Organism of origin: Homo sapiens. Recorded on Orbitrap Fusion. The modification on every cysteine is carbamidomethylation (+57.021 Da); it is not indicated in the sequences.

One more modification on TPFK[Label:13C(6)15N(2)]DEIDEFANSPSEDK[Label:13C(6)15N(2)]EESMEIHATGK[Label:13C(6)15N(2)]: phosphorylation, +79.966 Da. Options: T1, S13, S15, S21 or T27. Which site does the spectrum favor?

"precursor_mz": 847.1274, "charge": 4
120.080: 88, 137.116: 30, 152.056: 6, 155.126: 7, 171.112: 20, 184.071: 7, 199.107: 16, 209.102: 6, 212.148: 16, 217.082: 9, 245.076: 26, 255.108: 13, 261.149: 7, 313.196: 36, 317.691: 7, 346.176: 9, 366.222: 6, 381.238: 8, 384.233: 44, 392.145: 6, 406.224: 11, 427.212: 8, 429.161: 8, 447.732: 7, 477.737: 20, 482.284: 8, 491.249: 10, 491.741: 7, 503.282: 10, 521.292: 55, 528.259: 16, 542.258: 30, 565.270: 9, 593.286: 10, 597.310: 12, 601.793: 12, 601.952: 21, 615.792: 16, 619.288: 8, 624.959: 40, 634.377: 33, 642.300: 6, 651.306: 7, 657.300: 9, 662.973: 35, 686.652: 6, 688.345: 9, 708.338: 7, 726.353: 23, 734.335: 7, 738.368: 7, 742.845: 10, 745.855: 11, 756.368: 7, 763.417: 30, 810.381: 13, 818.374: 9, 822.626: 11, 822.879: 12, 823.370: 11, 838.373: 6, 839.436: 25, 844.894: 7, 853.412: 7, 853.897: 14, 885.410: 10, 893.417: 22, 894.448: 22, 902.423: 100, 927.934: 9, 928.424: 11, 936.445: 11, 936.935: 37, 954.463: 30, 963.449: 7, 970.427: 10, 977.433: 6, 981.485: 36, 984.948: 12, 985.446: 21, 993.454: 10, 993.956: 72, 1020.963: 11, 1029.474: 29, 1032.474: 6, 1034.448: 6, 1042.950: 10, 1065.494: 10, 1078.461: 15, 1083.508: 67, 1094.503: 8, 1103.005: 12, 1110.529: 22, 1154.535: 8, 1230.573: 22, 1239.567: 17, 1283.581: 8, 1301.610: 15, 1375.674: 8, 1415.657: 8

The site is S13, that is, TPFK[Label:13C(6)15N(2)]DEIDEFANS[Phospho]PSEDK[Label:13C(6)15N(2)]EESMEIHATGK[Label:13C(6)15N(2)]. The signal assigned to y16^3 at 601.952, y15^2 at 853.897 and y16^2 at 902.423 is compatible with S13 and not with S15. The ions y16^2 at 902.423, y9 at 981.485 and y10 at 1110.529 fit S13 and not S21. Localization to S13 is in line with b9^2 at 542.258, b8 at 954.463 and b9 at 1083.508; localization to T1 is not.

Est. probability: 95%
Alternative assignments: TPFK[Label:13C(6)15N(2)]DEIDEFANSPS[Phospho]EDK[Label:13C(6)15N(2)]EESMEIHATGK[Label:13C(6)15N(2)] (prob. 5%)
Peak labels for the first candidate:
mz,ion
902.423,y16^2
120.080,F immonium
993.956,y18-H3PO4^2
1083.508,b9
521.292,y5
384.233,y4
936.935,y17-H3PO4^2
981.485,y9
313.196,y3
634.377,y6
542.258,b9^2
763.417,y7
954.463,b8
137.116,y1-H2O
1029.474,y19-H3PO4^2
245.076,internal DE
839.436,b7
726.353,b6
1110.529,y10
1230.573,b10
894.448,y8
893.417,y16-H2O^2
601.952,y16^3
171.112,a2
477.737,b8^2
1239.567,y11
528.259,internal FK[Label:13C(6)15N(2)]DE
199.107,b2
212.148,y2
615.792,b10^2
1301.610,b11
1078.461,y19^2
853.897,y15^2
810.381,y14^2
597.310,b5
1103.005,y20-H3PO4^2
822.879,parent-H3PO4^4+i
936.445,b8-H2O
745.855,y13^2
822.626,parent-H3PO4^4
1065.494,b9-H2O
503.282,y5-H2O
1042.950,y18^2
742.845,b13-H3PO4^2
491.249,y9^2
346.176,b3
565.270,internal PSEDK[Label:13C(6)15N(2)]
688.345,y12^2
217.082,internal SE
482.284,b4
381.238,internal PFK[Label:13C(6)15N(2)]
1415.657,b12
1375.674,y12
429.161,internal PSED
708.338,b12^2
261.149,y5^2
651.306,b11^2
844.894,y15-H2O^2
317.691,y6^2
155.126,y1
447.732,y8^2
392.145,internal DEF
642.300,b11-H2O^2
209.102,internal HA
366.222,y4-H2O